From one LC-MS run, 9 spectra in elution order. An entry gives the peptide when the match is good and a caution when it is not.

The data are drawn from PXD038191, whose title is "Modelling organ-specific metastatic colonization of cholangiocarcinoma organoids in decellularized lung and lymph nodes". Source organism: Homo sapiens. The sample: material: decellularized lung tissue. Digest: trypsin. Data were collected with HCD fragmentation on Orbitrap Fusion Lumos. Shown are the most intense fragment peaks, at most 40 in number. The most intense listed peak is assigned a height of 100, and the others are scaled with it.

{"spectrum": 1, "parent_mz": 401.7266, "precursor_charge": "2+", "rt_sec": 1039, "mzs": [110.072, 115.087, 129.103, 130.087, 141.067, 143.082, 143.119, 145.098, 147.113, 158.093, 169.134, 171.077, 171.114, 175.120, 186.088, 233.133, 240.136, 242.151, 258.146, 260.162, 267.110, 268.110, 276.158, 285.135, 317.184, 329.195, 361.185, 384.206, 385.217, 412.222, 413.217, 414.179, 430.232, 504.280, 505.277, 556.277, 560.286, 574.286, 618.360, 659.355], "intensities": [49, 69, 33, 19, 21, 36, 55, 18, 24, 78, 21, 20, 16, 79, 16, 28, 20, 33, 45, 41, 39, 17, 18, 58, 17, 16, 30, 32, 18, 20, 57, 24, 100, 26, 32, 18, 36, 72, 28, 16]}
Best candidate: NALGTAQK [0.55]
Peak assignments: y1 at 147.113, y5 at 504.280, b2 at 186.088, y1-18 at 129.103, y1-17 at 130.087, y2-17 at 258.146, y4-17 at 430.232, a2 at 158.093, internal ALG at 242.151

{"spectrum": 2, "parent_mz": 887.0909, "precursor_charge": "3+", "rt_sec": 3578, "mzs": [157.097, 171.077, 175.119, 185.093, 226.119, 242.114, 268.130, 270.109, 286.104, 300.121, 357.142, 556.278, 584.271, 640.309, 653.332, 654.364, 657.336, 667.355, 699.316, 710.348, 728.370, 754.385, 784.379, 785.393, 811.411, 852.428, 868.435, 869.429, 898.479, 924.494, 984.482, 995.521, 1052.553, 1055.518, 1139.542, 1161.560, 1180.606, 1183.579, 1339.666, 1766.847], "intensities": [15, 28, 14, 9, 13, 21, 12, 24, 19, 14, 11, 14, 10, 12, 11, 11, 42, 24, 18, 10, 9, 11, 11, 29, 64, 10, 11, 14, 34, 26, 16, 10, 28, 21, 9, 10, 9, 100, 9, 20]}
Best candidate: no peptide assigned

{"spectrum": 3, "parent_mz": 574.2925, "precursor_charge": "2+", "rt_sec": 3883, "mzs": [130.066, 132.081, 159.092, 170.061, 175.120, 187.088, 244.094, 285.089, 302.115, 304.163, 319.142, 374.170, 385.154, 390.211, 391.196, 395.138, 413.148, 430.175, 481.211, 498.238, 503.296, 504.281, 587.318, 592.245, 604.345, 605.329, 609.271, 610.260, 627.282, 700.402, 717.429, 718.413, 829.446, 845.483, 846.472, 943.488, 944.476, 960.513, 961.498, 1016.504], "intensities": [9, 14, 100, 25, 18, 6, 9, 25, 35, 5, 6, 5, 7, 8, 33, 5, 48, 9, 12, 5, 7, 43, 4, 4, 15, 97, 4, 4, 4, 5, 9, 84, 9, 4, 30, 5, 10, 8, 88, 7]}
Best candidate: WDQLTLSQ(deam)R [0.99]
Calculated monoisotopic mass: 1146.5669 Da
From protein: Metalloproteinase inhibitor 3 (TIMP3, P35625)
Peak assignments: y1 at 175.120, y2 at 304.163, y3 at 391.196, y4 at 504.281, y5 at 605.329, y6 at 718.413, y7 at 846.472, y8 at 961.498, b2 at 302.115, b3 at 430.175, y3-17 at 374.170, y5-18 at 587.318, y6-18 at 700.402, y7-17 at 829.446, y8-18 at 943.488, y8-17 at 944.476, b3-17 at 413.148, b5-17 at 627.282, internal DQ at 244.094, imm W at 159.092

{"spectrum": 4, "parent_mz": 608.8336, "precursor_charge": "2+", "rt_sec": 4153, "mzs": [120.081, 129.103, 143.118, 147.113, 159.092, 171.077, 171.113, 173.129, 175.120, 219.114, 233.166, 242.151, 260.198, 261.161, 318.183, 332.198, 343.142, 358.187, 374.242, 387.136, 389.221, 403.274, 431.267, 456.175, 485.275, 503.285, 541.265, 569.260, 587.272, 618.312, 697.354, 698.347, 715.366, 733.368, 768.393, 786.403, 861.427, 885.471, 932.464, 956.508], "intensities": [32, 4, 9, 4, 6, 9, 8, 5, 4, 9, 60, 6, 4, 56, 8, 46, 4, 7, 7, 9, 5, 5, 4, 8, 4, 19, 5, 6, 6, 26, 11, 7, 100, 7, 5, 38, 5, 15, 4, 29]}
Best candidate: LFAVAPN(deam)Q(deam)NLK [0.90]; LFAVAPN(deam)QN(deam)LK [0.10]
Same sequence; the site is what is uncertain.
Calculated monoisotopic mass: 1215.6499 Da
From protein: Collagen alpha-2(VI) chain (COL6A2, P12110)
Peak assignments (first sequence): y1 at 147.113, y2 at 260.198, y3 at 374.242, y4 at 503.285, y5 at 618.312, y6 at 715.366, y6^2+ at 358.187, y7 at 786.403, y8 at 885.471, y9 at 956.508, b2 at 261.161, b3 at 332.198, b4 at 431.267, y1-18 at 129.103, y4-18 at 485.275, b7-17 at 697.354, a2 at 233.166, a4 at 403.274, internal AV-28 at 143.118, internal AV at 171.113, internal FA at 219.114, internal AVA at 242.151, internal FAV at 318.183, internal FAVA at 389.221, internal PN(deam)Q(deam)N at 456.175, internal PN(deam)Q(deam)NL at 569.260, imm F at 120.081

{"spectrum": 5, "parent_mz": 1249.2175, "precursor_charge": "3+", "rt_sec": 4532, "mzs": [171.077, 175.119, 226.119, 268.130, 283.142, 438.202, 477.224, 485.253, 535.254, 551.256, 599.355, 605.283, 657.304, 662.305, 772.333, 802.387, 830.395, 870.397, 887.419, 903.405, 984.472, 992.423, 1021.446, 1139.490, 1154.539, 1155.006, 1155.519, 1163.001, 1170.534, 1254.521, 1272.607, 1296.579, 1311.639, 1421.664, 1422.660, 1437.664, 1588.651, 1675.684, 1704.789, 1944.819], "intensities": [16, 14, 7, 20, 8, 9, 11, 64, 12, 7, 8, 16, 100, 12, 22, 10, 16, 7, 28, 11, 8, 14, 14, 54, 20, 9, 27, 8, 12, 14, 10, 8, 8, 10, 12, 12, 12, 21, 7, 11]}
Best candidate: GPQGHQGPAGPP(ox)GPP(ox)GP(ox)P(ox)GPP(ox)GVSGGGYDFGYDGDFYR [0.40]; GPQGHQGPAGPP(ox)GP(ox)P(ox)GPP(ox)GPP(ox)GVSGGGYDFGYDGDFYR [0.30]
Same sequence; the site is what is uncertain.
Peak assignments (first sequence): y1 at 175.119, y3 at 485.253, y5 at 657.304, y6 at 772.333, y8 at 992.423, y9 at 1139.490, y10 at 1254.521, y14 at 1588.651, y15 at 1675.684, y18 at 1944.819, y19^2+ at 1021.446, y22^2+ at 1163.001, b3 at 283.142, b5 at 477.224, b6 at 605.283, b7 at 662.305, b9 at 830.395, b10 at 887.419, b11 at 984.472, b13 at 1154.539, b16 at 1421.664, b19 at 1704.789, b10-17 at 870.397, internal P(ox)G at 171.077, internal PQ at 226.119, internal GPP(ox) at 268.130, internal P(ox)GPP(ox)G at 438.202, internal PP(ox)GPP(ox)G at 535.254, b16 isotope at 1422.660

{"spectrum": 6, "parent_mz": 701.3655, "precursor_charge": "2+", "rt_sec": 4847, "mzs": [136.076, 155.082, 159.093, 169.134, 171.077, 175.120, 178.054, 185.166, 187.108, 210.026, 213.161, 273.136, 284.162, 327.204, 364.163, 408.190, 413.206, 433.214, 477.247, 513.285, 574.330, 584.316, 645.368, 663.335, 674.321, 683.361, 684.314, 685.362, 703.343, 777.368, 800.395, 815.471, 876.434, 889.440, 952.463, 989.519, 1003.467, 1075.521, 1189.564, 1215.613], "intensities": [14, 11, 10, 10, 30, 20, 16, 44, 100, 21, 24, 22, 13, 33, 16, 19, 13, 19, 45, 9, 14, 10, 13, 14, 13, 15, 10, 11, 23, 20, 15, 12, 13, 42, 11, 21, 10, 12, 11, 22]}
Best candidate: LVNWPEHLPEPA [0.99]
Calculated monoisotopic mass: 1400.7089 Da
From protein: Matrix metalloproteinase-28 (MMP28, Q9H239)
Peak assignments: y2 at 187.108, y4 at 413.206, y6 at 663.335, y8 at 889.440, y9 at 1075.521, y10 at 1189.564, b2 at 213.161, b3 at 327.204, b4 at 513.285, b7 at 876.434, b8 at 989.519, b10 at 1215.613, a2 at 185.166, internal PEH at 364.163, internal PEHL at 477.247, internal PEHLPE at 703.343, imm W at 159.093

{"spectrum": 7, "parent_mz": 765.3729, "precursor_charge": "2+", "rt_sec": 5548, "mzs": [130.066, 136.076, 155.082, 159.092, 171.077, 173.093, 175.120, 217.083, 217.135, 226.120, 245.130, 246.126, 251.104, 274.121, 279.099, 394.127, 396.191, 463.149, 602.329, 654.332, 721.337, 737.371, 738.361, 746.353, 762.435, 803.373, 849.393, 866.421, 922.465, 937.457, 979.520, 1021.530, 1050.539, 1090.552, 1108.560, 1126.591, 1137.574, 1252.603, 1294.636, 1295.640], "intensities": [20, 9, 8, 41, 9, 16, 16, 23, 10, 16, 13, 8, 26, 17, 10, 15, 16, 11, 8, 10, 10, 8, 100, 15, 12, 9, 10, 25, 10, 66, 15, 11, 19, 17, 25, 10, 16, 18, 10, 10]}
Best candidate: MAAEFDTFLASGLR isolated at M+1 [0.60]
Peak assignments: y1 at 175.120, y9 at 979.520, y10 at 1126.591, b3 at 274.121, y10-18 at 1108.560, a3 at 246.126

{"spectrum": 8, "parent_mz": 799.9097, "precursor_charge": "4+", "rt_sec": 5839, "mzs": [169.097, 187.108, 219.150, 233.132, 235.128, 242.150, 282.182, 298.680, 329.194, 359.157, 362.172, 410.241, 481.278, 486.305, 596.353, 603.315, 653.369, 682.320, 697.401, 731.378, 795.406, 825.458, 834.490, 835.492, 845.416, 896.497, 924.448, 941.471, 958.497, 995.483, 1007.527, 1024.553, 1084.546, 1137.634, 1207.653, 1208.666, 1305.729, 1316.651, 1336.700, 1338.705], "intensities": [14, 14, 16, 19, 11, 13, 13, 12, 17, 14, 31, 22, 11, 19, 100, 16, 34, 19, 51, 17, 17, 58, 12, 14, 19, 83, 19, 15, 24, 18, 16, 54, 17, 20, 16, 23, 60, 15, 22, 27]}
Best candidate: VFDLQQNLGSVN(deam)VSTGC(cam)APALQAQTPGLGPR [0.90]
Calculated monoisotopic mass: 3195.5983 Da
From protein: Laminin subunit alpha-5 (LAMA5, O15230)
Peak assignments: y3 at 329.194, y6 at 596.353, y6^2+ at 298.680, y7 at 697.401, y8 at 825.458, y9 at 896.497, y10 at 1024.553, y11 at 1137.634, y12 at 1208.666, y13 at 1305.729, y13^2+ at 653.369, b3 at 362.172, b5 at 603.315, b6 at 731.378, b7 at 845.416, b8 at 958.497, b12 at 1316.651, y10-17 at 1007.527, b8-17 at 941.471, b10-18 at 1084.546, a2 at 219.150, p-18^4+ at 795.406, internal AP at 169.097, internal SV at 187.108, internal LQ at 242.150, internal PAL at 282.182, internal GSVN(deam) at 359.157, internal PALQ at 410.241, internal PALQA at 481.278

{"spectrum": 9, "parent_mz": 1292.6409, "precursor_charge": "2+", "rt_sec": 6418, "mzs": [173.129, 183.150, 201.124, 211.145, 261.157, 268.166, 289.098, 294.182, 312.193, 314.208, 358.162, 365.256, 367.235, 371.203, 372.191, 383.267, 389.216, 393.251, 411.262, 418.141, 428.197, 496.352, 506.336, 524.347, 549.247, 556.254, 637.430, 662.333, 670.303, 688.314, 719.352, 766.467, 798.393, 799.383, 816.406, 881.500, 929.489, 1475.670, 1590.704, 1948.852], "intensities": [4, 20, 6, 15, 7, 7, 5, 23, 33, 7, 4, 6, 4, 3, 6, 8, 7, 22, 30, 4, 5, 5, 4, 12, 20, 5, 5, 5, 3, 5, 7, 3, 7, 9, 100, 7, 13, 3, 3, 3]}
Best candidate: PITVILEDIDEC(cam)QELPGLC(cam)QGGK [0.99]
Calculated monoisotopic mass: 2583.2560 Da
From protein: Fibrillin-1 (FBN1, P35555)
Peak assignments: y3 at 261.157, y4 at 389.216, y5 at 549.247, y6 at 662.333, y7 at 719.352, y8 at 816.406, y9 at 929.489, y13 at 1475.670, y14 at 1590.704, b2 at 211.145, b3 at 312.193, b4 at 411.262, b5 at 524.347, b6 at 637.430, b7 at 766.467, b8 at 881.500, y4-18 at 371.203, y4-17 at 372.191, y8-17 at 799.383, b3-18 at 294.182, b4-18 at 393.251, b5-18 at 506.336, a2 at 183.150, a4 at 383.267, a5 at 496.352, internal TV-28 at 173.129, internal TV at 201.124, internal LPG at 268.166, internal C(cam)Q at 289.098, internal ITV at 314.208, internal LED at 358.162, internal EC(cam)Q at 418.141, internal PGLC(cam) at 428.197, internal PGLC(cam)Q at 556.254